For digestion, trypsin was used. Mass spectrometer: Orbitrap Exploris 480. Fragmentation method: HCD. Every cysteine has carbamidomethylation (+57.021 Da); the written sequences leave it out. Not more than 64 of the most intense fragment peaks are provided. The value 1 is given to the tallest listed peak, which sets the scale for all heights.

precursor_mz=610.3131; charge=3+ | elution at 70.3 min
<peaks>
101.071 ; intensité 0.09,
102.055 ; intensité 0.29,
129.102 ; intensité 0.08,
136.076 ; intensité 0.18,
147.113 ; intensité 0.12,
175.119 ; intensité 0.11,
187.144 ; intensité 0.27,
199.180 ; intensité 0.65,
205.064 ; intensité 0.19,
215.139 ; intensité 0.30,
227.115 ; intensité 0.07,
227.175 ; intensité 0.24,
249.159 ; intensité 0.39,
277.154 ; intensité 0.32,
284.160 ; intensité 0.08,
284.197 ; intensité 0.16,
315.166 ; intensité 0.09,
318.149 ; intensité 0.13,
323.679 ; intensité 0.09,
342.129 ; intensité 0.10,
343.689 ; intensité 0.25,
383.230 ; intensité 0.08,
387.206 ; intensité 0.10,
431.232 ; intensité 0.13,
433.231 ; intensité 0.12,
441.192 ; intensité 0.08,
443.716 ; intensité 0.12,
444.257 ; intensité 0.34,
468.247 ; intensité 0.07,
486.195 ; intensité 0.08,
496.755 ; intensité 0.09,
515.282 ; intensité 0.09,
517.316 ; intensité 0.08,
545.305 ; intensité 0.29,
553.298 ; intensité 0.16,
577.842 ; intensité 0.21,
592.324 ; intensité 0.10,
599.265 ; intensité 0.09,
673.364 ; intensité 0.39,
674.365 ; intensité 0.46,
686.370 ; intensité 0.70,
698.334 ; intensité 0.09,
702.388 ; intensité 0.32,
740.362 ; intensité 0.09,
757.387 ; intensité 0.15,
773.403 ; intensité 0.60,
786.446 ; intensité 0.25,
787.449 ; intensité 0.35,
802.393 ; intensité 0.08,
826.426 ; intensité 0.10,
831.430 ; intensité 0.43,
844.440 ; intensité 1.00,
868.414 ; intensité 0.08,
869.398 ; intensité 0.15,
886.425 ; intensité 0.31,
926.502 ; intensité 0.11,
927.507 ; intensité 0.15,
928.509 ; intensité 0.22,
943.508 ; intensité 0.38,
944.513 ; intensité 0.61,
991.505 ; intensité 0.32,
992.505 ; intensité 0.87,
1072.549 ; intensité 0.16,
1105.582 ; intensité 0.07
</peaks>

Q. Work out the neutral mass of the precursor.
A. 1827.917 Da. Working: subtract the proton mass 1.00728 from the m/z, then multiply by 3.

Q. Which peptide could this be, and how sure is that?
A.
- ITSVNNQEVASPEDVVK 99%

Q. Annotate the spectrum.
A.
y8: 844.440
y6: 686.370
y7: 773.403
y9: 943.508
b8: 886.425
b2: 215.139
immonium E: 102.055
a2: 187.144
y6(2+): 343.689
y10: 1072.549
b7: 757.387
b8-NH3: 869.398
y1: 147.113
internal PED: 342.129
y8-H2O: 826.426
y7(2+): 387.206
b7-NH3: 740.362
b5: 515.282
immonium Q: 101.071
b8-H2O: 868.414
b3-H2O: 284.160
b4-H2O: 383.230
y1-H2O: 129.102
internal NNQE: 486.195
Likely co-fragmented peptide: LLGM(+15.99)IQTPATR, charge 2, m/z 608.84; its peaks: y1 175.119, b2 227.175, b3 284.197, b4 431.232, y4 444.257, y5 545.305, y6 673.364, y7 786.446